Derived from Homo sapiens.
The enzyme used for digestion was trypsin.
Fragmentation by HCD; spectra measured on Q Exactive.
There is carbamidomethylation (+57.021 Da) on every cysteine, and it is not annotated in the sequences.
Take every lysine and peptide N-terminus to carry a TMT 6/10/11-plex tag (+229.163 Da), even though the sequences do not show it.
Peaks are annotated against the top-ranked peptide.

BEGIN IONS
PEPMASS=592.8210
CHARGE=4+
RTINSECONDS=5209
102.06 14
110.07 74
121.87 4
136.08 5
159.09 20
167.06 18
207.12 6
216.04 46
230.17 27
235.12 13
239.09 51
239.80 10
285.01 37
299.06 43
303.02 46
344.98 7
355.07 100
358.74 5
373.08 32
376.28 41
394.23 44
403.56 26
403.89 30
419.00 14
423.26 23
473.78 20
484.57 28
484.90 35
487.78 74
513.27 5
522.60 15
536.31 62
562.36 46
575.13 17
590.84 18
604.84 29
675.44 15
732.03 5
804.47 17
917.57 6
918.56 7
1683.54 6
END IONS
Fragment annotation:
* 376.28 = y1
* 562.36 = y2
* 675.44 = y3
* 804.47 = y4
* 917.57 = y5
* 358.74 = b2²⁺
* 423.26 = b3²⁺
* 487.78 = b4²⁺
* 536.31 = b5²⁺
* 604.84 = b6²⁺
* 403.56 = b6³⁺
* 484.57 = b7³⁺
* 394.23 = y4-NH3²⁺
* 207.12 = internal-PH-CO
* 235.12 = internal-PH
* 102.06 = immonium E
* 110.07 = immonium H
* 136.08 = immonium Y
* 159.09 = immonium W
* 216.04 = immonium Y(ph)
* 230.17 = whole tag
* 403.89 = b6³⁺ M+1
* 484.90 = b7³⁺ M+1
Candidates, best first:
#1 EKEEPHY[Phospho]IEIWK [secure, 99%]
Mods: phosphorylation on Y7
Chemical formula: C99[13C]12H170N20[15N]3O31P
Protein: Selenocysteine insertion sequence-binding protein 2 (SECISBP2, Q96T21)
Taxon: Homo sapiens
Precursor neutral mass: 2367.255 Da